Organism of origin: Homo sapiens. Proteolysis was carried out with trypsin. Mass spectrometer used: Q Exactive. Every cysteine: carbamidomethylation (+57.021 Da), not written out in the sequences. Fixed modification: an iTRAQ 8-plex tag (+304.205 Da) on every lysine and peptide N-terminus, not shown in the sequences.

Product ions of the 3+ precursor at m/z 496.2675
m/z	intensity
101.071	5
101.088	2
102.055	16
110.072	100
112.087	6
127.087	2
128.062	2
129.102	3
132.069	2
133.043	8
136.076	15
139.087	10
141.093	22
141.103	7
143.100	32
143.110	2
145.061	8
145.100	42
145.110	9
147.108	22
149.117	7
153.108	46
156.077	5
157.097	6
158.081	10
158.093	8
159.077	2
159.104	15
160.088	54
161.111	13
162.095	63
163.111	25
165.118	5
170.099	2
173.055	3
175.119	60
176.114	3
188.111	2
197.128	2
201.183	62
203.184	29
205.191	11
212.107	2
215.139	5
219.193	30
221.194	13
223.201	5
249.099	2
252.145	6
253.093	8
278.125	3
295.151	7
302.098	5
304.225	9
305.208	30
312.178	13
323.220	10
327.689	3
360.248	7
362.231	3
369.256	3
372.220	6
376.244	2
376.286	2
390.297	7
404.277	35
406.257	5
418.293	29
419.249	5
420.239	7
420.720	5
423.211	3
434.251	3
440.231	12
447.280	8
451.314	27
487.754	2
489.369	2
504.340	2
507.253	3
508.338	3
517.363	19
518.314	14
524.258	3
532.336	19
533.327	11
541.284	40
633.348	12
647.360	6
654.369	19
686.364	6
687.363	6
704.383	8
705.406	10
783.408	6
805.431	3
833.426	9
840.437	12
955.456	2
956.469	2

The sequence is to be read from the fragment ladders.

The precursor appears at m/z 496.2675 with charge 3+; its neutral mass is 1485.781 Da.

Reading the y ions from the C-terminus, with water plus a proton (19.018) as the start:
y1 175.119: +156.101 = R
y2 312.178: +137.059 = H
y3 440.231: +128.053 = Q
y4 541.284: +101.053 = T
y5 654.369: +113.085 = L/I
y6 783.408: +129.039 = E
y7 840.437: +57.029 = G
y8 955.456: +115.019 = perhaps D
Last y ion to MH+: 531.33 = a gap, perhaps A + R, or L/I + N, or Q + V, after taking off the terminal +304.21

In the b series, reading runs from the N-terminus and begins at a proton (1.007):
b1 418.293: +417.286 = L/I with the terminal +304.21
b2 532.336: +114.043 = N
b3 647.360: +115.024 = perhaps D
b4 704.383: +57.023 = G
b5 833.426: +129.043 = E

Putting the steps together: LN<gap 115.024>GELTQHR. This is not a full sequence. L is written for L/I.

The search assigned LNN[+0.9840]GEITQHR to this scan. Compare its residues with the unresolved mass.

115.024: N[+0.9840], 115.027 by calculation
Total: 1485.784 Da calculated, 1485.781 Da from the precursor.

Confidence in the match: 0.98
Labelled peaks: immonium H = 110.072; y(1) = 175.119; y(4) = 541.284; b(1) = 418.293; y(5) = 654.369; b(2) = 532.336; immonium E = 102.055; y(2) = 312.178; y(7) = 840.437; y(3) = 440.231; b(5) = 833.426; y(1)-NH3 = 158.093; b(4) = 704.383; y(2)-NH3 = 295.151; a(1) = 390.297; b(4)-NH3 = 687.363; y(6) = 783.408; immonium R-NH3 = 112.087; b(3) = 647.360; immonium Q = 101.071; y(7)++ = 420.720; int N[+0.9840]GE = 302.098; y(3)-NH3 = 423.211; y(5)++ = 327.689; y(4)-NH3 = 524.258; a(5) = 805.431; a(2) = 504.340; y(3)-NH3++ = 212.107; y(8) = 955.456